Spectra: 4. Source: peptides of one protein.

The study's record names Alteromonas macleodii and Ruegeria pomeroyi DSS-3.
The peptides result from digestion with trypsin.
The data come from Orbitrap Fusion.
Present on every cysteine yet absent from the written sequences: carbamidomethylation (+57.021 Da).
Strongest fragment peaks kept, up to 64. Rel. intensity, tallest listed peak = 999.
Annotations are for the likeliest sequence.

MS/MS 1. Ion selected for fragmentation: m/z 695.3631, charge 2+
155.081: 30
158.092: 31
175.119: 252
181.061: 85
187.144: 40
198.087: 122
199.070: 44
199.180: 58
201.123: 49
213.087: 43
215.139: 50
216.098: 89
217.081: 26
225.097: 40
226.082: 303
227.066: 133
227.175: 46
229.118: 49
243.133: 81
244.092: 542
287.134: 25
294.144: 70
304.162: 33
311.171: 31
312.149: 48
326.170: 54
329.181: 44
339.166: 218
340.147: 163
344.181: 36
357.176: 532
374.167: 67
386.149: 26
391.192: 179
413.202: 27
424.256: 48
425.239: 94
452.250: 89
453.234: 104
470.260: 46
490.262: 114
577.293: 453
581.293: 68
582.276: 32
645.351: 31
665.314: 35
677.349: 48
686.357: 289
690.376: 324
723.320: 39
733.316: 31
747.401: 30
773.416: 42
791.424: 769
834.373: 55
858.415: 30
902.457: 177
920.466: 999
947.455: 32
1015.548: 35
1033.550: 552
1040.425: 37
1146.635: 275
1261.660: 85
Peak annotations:
| m/z | ion |
|---|---|
| 920.466 | y8+ |
| 791.424 | y7+ |
| 1033.550 | y9+ |
| 244.092 | b2+ |
| 357.176 | b3+ |
| 577.293 | y5+ |
| 690.376 | y6+ |
| 226.082 | b2-H2O+ |
| 686.357 | parent-H2O++ |
| 1146.635 | y10+ |
| 175.119 | y1+ |
| 339.166 | b3-H2O+ |
| 391.192 | y3+ |
| 902.457 | y8-H2O+ |
| 340.147 | b3-NH3+ |
| 227.066 | b2-NH3+ |
| 490.262 | y4+ |
| 453.234 | b4-NH3+ |
| 452.250 | b4-H2O+ |
| 216.098 | a2+ |
| 1261.660 | y11+ |
| 243.133 | int(LE) |
| 581.293 | b5-H2O+ |
| 374.167 | y3-NH3+ |
| 199.180 | int(LL-CO) |
| 326.170 | int(LET-H2O) |
| 215.139 | int(TL) |
| 229.118 | int(DL) |
| 201.123 | int(LS) |
| 227.175 | int(LL) |
| 470.260 | b4+ |
| 199.070 | int(SE-H2O) |
| 329.181 | a3+ |
| 773.416 | y7-H2O+ |
| 187.144 | int(TL-CO) |
| 344.181 | int(LET) |
| 1015.548 | y9-H2O+ |
| 304.162 | y2+ |
| 582.276 | b5-NH3+ |
| 158.092 | y1-NH3+ |
| 217.081 | int(SE) |
| 287.134 | y2-NH3+ |
Sequence: QDLLETLSVSER (very strong)
Looks chimeric with: SHPCQIMADVLTYEEHR (3+), giving b2+ 225.097, b6+ 723.320, y6+ 834.373, y7+ 947.455, b9+ 1040.425

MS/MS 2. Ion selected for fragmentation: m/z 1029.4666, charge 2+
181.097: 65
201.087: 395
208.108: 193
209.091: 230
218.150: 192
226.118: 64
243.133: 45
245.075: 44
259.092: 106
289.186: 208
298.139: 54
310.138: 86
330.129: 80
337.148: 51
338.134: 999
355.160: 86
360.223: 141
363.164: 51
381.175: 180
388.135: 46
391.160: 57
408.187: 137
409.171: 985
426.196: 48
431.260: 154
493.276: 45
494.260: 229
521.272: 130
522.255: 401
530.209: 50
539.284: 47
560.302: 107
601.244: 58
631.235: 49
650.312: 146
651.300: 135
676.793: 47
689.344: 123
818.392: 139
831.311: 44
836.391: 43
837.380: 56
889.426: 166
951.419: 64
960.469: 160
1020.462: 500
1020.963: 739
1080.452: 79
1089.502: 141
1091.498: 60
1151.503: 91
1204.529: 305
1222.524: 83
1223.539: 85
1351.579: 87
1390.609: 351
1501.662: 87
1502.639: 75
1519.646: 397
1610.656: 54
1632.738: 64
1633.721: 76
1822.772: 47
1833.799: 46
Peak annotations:
| m/z | ion |
|---|---|
| 338.134 | b3-NH3+ |
| 409.171 | b4-NH3+ |
| 1020.963 | parent-H2O++ iso1 |
| 1020.462 | parent-H2O++ |
| 522.255 | b5-NH3+ |
| 1519.646 | y14+ |
| 201.087 | int(EA) |
| 1390.609 | y13+ |
| 1204.529 | y12+ |
| 209.091 | b2-NH3+ |
| 289.186 | y3+ |
| 208.108 | b2-H2O+ |
| 218.150 | y2+ |
| 889.426 | y9+ |
| 960.469 | y10+ |
| 431.260 | y5+ |
| 650.312 | b6-H2O+ |
| 360.223 | y4+ |
| 1089.502 | y11+ |
| 818.392 | y8+ |
| 408.187 | b4-H2O+ |
| 651.300 | b6-NH3+ |
| 521.272 | b5-H2O+ |
| 689.344 | y7+ |
| 560.302 | y6+ |
| 259.092 | int(EE) |
| 1151.503 | b10-H2O+ |
| 1351.579 | b12-H2O+ |
| 355.160 | b3+ |
| 1222.524 | b11-H2O+ |
| 330.129 | int(AEE) |
| 1080.452 | b9-H2O+ |
| 951.419 | b8-H2O+ |
| 1632.738 | y15+ |
| 226.118 | b2+ |
| 837.380 | b7-NH3+ |
| 1610.656 | b14-NH3+ |
| 298.139 | int(PEA) |
| 337.148 | b3-H2O+ |
| 426.196 | b4+ |
| 539.284 | b5+ |
| 1822.772 | b17-H2O+ |
| 388.135 | int(EEE) |
| 243.133 | int(IE) |
| 245.075 | int(DE) |
| 836.391 | b7-H2O+ |
Sequence: QPEAIEWDEAAEEEAAAAK (very strong)

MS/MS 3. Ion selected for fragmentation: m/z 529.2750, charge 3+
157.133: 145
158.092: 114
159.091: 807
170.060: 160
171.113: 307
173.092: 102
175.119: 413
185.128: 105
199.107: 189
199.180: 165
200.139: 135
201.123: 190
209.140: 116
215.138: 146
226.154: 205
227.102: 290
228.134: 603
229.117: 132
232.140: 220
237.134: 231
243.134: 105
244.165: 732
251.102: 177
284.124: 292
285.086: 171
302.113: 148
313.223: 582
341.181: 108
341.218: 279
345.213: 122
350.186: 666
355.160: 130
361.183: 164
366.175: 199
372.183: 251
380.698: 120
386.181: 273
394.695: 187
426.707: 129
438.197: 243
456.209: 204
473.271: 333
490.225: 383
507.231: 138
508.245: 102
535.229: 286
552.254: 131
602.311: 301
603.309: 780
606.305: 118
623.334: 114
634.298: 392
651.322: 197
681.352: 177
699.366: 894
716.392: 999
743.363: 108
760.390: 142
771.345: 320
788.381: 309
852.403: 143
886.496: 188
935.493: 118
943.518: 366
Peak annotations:
| m/z | ion |
|---|---|
| 699.366 | y7+ |
| 159.091 | imm. W |
| 244.165 | y2+ |
| 350.186 | y7++ |
| 228.134 | y5-H2O++ |
| 473.271 | y5+ |
| 788.381 | b6+ |
| 602.311 | y6+ |
| 284.124 | int(PEG) |
| 226.154 | y2-H2O+ |
| 456.209 | int(PEGAT) |
| 366.175 | int(DIH) |
| 651.322 | b5+ |
| 394.695 | b6++ |
| 681.352 | y7-H2O+ |
| 302.113 | b2+ |
| 760.390 | a6+ |
| 552.254 | b4+ |
| 355.160 | int(PEGA) |
| 345.213 | y3+ |
| 935.493 | y9+ |
| 341.181 | y7-H2O++ |
Sequence: WDIHVHVPEGATPK (very strong)

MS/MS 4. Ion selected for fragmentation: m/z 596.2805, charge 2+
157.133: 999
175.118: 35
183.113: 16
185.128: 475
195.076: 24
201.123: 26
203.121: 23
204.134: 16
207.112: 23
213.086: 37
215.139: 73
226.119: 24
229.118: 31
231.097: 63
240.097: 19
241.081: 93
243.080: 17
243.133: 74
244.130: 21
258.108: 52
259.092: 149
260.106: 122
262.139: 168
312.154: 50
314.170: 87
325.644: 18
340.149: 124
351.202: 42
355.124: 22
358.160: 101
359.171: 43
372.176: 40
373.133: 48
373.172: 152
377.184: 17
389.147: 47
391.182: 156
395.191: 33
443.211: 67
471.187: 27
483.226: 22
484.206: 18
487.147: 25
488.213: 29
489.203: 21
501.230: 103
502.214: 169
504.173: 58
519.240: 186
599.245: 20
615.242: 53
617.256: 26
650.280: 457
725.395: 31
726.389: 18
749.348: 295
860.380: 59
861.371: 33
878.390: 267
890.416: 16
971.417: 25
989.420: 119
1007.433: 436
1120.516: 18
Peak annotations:
| m/z | ion |
|---|---|
| 157.133 | a2+ |
| 185.128 | b2+ |
| 650.280 | y5+ |
| 1007.433 | y8+ |
| 749.348 | y6+ |
| 878.390 | y7+ |
| 519.240 | y4+ |
| 502.214 | y4-NH3+ |
| 262.139 | y2+ |
| 391.182 | y3+ |
| 373.172 | y3-H2O+ |
| 259.092 | int(EE) |
| 340.149 | int(EEV-H2O) |
| 260.106 | int(MQ) |
| 989.420 | y8-H2O+ |
| 501.230 | y4-H2O+ |
| 358.160 | int(EEV) |
| 241.081 | int(EE-H2O) |
| 314.170 | b3+ |
| 243.133 | int(LE) |
| 215.139 | int(LE-CO) |
| 443.211 | b4+ |
| 231.097 | int(EE-CO) |
| 860.380 | y7-H2O+ |
| 504.173 | int(MQED) |
| 258.108 | int(QE) |
| 373.133 | int(QED) |
| 389.147 | int(MQE) |
| 359.171 | int(VMQ) |
| 372.176 | int(LEE) |
| 861.371 | y7-NH3+ |
| 229.118 | int(EV) |
| 488.213 | int(EVMQ) |
| 201.123 | int(EV-CO) |
| 355.124 | int(QED-H2O) |
| 244.130 | y2-H2O+ |
| 489.203 | int(EEVM) |
| 240.097 | int(QE-H2O) |
| 1120.516 | y9+ |
| 325.644 | y5++ |
Sequence: ALEEVMQEDK (very strong)

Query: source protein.
Lon protease (lon, Q5LQ83, Ruegeria pomeroyi).

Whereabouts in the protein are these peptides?
ALEEVMQEDK (37-46), QDLLETLSVSER (179-190), WDIHVHVPEGATPK (659-672), QPEAIEWDEAAEEEAAAAK (771-789).

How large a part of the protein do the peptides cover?
55/803 residues (7%).